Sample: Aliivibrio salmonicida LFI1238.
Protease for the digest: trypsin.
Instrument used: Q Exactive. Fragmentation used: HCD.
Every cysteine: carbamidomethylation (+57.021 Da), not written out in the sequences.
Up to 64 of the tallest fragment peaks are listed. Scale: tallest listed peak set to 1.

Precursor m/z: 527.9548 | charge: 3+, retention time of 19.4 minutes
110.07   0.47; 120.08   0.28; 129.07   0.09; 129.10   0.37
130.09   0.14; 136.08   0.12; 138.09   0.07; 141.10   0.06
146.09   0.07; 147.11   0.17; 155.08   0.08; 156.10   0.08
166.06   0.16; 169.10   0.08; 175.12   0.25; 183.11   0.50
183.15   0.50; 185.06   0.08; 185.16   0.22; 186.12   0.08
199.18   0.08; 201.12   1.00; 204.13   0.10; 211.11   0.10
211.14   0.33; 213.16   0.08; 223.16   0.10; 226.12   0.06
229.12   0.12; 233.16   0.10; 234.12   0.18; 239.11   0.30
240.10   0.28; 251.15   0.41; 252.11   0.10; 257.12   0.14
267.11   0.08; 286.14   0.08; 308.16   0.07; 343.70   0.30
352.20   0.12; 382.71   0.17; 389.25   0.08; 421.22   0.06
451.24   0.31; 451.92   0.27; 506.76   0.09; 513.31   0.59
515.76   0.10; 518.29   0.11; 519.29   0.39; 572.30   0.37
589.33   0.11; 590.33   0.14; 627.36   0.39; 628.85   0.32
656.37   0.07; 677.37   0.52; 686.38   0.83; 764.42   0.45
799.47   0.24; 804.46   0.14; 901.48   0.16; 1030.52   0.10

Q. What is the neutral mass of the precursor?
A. By the relation M = (m/z − 1.00728) × 3, M is 1580.843 Da.

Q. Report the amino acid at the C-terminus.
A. R, arginine.

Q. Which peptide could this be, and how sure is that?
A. EVPLLEHHNPQIR
Confidence: 0.99

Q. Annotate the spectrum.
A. 110.07 imm. H | 175.12 y1 | 201.12 a2 | 211.11 b2-H2O | 229.12 b2 | 308.16 b3-H2O | 382.71 y6++ | 451.24 y7++ | 451.92 y11+++ | 506.76 y8-H2O++ | 513.31 y4 | 515.76 y8++ | 572.30 y9++ | 590.33 internal-PLLEH | 627.36 y5 | 628.85 y10++ | 677.37 y11++ | 764.42 y6 | 901.48 y7 | 1030.52 y8